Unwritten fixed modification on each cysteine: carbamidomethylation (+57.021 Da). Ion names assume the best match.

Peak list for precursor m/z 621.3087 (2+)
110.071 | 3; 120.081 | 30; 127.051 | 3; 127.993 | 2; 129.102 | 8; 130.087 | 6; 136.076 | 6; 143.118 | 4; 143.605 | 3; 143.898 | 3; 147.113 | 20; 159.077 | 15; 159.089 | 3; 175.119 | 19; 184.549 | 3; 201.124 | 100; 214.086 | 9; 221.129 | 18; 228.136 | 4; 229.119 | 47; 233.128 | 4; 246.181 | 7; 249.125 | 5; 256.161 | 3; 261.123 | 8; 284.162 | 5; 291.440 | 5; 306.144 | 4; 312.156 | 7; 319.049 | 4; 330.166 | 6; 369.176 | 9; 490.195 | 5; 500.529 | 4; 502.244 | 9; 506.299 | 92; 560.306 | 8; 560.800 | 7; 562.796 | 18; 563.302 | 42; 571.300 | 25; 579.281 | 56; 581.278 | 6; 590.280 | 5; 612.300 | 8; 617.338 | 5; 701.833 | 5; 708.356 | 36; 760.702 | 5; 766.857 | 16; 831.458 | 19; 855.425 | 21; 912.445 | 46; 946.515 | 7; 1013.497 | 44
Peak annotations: 147.113 -> y1 +K; 246.181 -> y2 +V; 506.299 -> y4 +PY; 708.356 -> y6 +SD; 855.425 -> y7 +F; 912.445 -> y8 +G; 1013.497 -> y9 +T; 229.119 -> b2 +DL; 330.166 -> b3 +T; 129.102 -> y1-H2O; 130.087 -> y1-NH3; 312.156 -> b3-H2O; 369.176 -> b4-H2O; 201.124 -> a2; 612.300 -> parent-H2O 2+; 159.077 -> int. TG; 233.128 -> int. PY-CO; 261.123 -> int. PY; 306.144 -> int. TGF; 120.081 -> imm(F); 136.076 -> imm(Y)
Peptide call: DLTGFSDPYVK
Certainty: 0.99
Mass error: +4.2 ppm
Intensity explained: 61%
Cleavages seen: 7 of 10
From protein: Synaptotagmin-3 (SYT3, Q9BQG1)
Species: Homo sapiens
Residues the ladder does not order: D1-L2, S6-D7, P8-Y9

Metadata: The sample analysed here came from Homo sapiens. Spectra were acquired by HCD fragmentation.